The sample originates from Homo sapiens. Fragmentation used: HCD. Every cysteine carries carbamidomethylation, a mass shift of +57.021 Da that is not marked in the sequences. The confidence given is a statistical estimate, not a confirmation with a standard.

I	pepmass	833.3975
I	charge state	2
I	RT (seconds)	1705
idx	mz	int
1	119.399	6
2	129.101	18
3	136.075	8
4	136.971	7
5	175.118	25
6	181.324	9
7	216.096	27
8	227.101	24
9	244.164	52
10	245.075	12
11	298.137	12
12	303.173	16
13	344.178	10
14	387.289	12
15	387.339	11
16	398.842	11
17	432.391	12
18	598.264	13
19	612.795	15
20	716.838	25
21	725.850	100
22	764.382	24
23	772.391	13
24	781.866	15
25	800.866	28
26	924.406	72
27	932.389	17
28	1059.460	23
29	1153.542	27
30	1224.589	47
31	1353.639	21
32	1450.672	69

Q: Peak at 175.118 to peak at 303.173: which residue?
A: They sit 128.055 apart, and that matches glutamine (Q) (residue mass 128.059).

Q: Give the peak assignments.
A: 175.118 -> y1; 303.173 -> y2; 764.382 -> y5; 924.406 -> y6; 1153.542 -> y8; 1224.589 -> y9; 612.795 -> y9 2+; 1353.639 -> y10; 1450.672 -> y11; 725.850 -> y11 2+; 216.096 -> b2; 716.838 -> y11-H2O 2+; 227.101 -> internal-PE; 298.137 -> internal-PEA

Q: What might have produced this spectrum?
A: SQPEATKCFQWQR (very strong)

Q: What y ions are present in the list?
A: y1, y2, y5, y6, y8, y9, y10 and y11.

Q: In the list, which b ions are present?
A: b2.

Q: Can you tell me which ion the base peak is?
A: The signal at m/z 725.850 is annotated y11 2+: the last 11 residues (PEATKCFQWQR), charge 2+.

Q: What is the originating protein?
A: Lactotransferrin (LTF, P02788), residues 31 to 43.